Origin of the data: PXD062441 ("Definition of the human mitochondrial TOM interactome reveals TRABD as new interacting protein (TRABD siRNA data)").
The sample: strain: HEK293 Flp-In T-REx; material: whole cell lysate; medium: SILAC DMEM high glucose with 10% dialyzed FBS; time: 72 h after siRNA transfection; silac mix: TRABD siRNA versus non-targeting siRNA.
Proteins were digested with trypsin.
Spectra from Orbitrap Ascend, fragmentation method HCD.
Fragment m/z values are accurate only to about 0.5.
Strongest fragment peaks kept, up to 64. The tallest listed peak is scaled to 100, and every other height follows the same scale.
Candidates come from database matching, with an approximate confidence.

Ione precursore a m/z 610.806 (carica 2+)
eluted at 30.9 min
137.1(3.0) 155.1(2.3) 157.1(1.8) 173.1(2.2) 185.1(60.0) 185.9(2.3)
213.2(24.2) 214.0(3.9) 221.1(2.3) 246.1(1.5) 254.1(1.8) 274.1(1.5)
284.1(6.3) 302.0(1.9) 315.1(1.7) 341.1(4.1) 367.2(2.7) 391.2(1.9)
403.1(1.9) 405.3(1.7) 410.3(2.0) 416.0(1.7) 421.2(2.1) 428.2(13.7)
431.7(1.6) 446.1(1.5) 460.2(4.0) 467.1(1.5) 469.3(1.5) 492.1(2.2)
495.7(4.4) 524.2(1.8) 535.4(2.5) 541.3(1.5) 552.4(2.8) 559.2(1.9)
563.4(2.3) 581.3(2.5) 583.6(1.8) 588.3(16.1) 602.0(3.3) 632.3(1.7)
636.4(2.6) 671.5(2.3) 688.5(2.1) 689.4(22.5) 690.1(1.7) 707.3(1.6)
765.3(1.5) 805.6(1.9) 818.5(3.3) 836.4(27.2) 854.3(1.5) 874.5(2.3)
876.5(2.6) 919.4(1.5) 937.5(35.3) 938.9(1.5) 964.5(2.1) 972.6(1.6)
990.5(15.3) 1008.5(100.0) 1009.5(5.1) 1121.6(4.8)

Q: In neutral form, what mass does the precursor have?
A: That works out to 1219.597 Da: (m/z − 1.00728) × 2.

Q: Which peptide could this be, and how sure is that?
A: VIATFTC[+57.0215]SGEK[+8.0142]
Est. probability: 0.99

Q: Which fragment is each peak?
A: y1 at 155.1, y3 at 341.1, y4 at 428.2, y5 at 588.3, y6 at 689.4, y7 at 836.4, y9 at 1008.5, y10 at 1121.6, b2 at 213.2, y1-H2O at 137.1, y6-H2O at 671.5, y7-H2O at 818.5, y9-H2O at 990.5, y10-H2O^2 at 552.4, b4-H2O at 367.2, a2 at 185.1, y8 or b9 at 937.5, p-H2O^2 at 602.0, y9 isotope at 1009.5

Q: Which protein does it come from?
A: 4-trimethylaminobutyraldehyde dehydrogenase (ALDH9A1, P49189), residues 39 to 49.

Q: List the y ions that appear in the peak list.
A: y1, y3, y4, y5, y6, y7, y9 and y10.

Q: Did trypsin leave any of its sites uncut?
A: None were missed.

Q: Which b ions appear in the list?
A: b2.